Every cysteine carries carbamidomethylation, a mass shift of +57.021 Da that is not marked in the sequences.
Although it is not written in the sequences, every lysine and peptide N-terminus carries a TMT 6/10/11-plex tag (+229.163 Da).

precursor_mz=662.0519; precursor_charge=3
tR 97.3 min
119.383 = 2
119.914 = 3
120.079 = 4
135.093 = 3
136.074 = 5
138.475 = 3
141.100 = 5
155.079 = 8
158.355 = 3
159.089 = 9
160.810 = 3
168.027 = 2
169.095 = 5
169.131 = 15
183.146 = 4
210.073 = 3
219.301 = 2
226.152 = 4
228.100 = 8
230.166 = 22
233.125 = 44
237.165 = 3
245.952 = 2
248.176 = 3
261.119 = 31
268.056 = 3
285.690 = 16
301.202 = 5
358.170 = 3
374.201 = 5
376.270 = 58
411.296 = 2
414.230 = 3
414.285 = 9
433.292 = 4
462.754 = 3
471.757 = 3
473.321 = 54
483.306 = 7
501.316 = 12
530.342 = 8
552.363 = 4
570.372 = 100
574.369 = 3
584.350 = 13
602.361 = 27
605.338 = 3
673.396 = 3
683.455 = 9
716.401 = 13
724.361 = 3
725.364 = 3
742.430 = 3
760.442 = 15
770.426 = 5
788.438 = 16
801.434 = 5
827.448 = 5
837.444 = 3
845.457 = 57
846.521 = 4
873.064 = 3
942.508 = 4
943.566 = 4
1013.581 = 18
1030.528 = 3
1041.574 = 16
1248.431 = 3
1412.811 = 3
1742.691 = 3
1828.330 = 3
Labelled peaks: 136.07: Imm-Y; 155.08: internal GP; 159.09: Imm-W; 230.17: cleaved tag; 233.13: internal PY-CO; 237.17: y2++; 261.12: internal PY; 285.69: y3++; 301.20: b1+; 374.20: internal PYL; 376.27: y1+; 414.29: b2+; 473.32: y2+; 483.31: b3-H2O+; 501.32: b3+; 552.36: y3-H2O+; 570.37: y3+; 574.37: a4+; 584.35: b4-H2O+; 602.36: b4+; 683.46: y4+; 760.44: a5+; 770.43: b5-H2O+; 788.44: b5+; 827.45: b6-H2O+; 845.46: b6+; 846.52: y5+; 942.51: b7+; 943.57: y6+; 1013.58: a8+; 1041.57: b8+
Candidate: ALSTWGPVPYLPPK
Reliability: 99%
Next best: -
Modifications: only the fixed ones
Error: -13.1 ppm
Matched intensity: 79%
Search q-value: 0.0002
From protein: Bridge-like lipid transfer protein family member 1 (Bltp1, A2AAE1)
Protein positions: 4590-4603
Measured neutral mass: 1983.134 Da

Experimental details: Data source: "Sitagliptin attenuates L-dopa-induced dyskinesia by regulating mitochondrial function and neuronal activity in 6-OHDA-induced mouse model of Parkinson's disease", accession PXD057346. Organism(s): Mus musculus. The sample: run type: fraction series; material: striatum; mixed conditions: vehicle + L-dopa and sitagliptin + L-dopa; fraction: fraction 05. Proteins were proteolysed with trypsin. For these measurements the instrument was Orbitrap Exploris 240 and fragmentation was done by HCD.